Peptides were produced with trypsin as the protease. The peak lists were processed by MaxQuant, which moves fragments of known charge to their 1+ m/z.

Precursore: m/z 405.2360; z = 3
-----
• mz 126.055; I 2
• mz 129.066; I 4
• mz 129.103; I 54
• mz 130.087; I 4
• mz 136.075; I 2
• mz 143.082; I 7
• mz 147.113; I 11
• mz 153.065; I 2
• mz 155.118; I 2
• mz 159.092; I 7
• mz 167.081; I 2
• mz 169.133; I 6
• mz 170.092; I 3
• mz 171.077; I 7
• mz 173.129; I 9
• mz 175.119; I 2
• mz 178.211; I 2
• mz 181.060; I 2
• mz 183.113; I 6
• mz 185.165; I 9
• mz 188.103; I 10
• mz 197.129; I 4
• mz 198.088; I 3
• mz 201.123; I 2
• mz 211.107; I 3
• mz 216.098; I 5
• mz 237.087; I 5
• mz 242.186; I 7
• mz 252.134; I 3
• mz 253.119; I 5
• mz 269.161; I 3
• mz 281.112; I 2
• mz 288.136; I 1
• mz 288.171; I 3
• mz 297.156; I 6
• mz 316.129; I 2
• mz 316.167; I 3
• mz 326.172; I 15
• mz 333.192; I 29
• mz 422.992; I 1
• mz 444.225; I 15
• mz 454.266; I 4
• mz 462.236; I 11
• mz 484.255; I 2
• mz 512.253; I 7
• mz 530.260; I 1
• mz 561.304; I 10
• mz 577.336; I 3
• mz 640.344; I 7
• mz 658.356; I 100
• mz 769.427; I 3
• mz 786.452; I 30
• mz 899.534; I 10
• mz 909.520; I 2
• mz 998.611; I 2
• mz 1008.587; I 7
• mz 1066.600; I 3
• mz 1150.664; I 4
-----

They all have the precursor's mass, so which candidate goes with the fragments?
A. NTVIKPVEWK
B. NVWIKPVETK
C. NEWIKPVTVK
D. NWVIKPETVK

The answer is NTVIKPVEWK, option A. Ion types: b and y; matched: 9 for A, 1 for B, 1 for C and 1 for D.

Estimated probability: 99%
What each peak is:
m/z 129.103: y1-18
m/z 130.087: y1-17
m/z 147.113: y1
m/z 159.092: imm. W
m/z 169.133: int. PV-28
m/z 173.129: int. TV-28
m/z 183.113: int. TV-18
m/z 188.103: a2
m/z 197.129: int. PV
m/z 198.088: b2-18
m/z 201.123: int. TV
m/z 216.098: b2
m/z 242.186: int. IK
m/z 288.136: int. EW-28
m/z 297.156: b3-18
m/z 316.129: int. EW
m/z 316.167: y2-17
m/z 326.172: int. PVE
m/z 333.192: y2
m/z 444.225: y3-18
m/z 454.266: int. KPVE
m/z 462.236: y3
m/z 512.253: int. PVEW
m/z 561.304: y4
m/z 640.344: y5-18
m/z 658.356: y5
m/z 769.427: y6-17
m/z 786.452: y6
m/z 899.534: y7
m/z 998.611: y8